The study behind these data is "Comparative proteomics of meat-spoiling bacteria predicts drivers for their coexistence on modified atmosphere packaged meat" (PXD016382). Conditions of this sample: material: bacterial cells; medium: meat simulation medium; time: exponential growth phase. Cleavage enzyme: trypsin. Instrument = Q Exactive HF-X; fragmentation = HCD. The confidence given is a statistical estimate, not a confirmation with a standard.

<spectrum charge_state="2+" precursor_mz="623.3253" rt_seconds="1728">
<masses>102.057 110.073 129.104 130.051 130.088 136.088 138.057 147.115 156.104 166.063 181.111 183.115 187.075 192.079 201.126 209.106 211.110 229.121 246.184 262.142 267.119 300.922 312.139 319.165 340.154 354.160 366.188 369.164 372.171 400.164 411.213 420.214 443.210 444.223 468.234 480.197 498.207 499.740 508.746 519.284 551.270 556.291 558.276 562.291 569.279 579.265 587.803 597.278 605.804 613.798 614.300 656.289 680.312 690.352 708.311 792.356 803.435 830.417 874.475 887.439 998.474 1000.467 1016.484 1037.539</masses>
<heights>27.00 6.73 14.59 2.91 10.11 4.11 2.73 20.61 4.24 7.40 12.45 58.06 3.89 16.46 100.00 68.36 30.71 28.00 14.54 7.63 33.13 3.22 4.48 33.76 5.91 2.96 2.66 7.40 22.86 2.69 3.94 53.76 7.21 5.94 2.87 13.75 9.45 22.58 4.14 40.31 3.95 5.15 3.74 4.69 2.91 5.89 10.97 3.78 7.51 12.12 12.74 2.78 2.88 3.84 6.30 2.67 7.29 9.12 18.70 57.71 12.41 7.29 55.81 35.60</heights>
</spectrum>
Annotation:
147.12	y1
246.18	y2
562.29	y5
690.35	y6
803.44	y7
874.48	y8
1037.54	y9
587.80	y10^2+
209.11	b2
372.17	b3
443.21	b4
556.29	b5
1000.47	b9
129.10	y1-H2O
130.09	y1-NH3
354.16	b3-H2O
181.11	a2
110.07	H immonium
Likeliest peptide: AHYALQNSDVK
Confidence: 99%
Modified residues: none
Theoretical neutral mass: 1244.6149 Da
Organism: Leuconostoc gelidum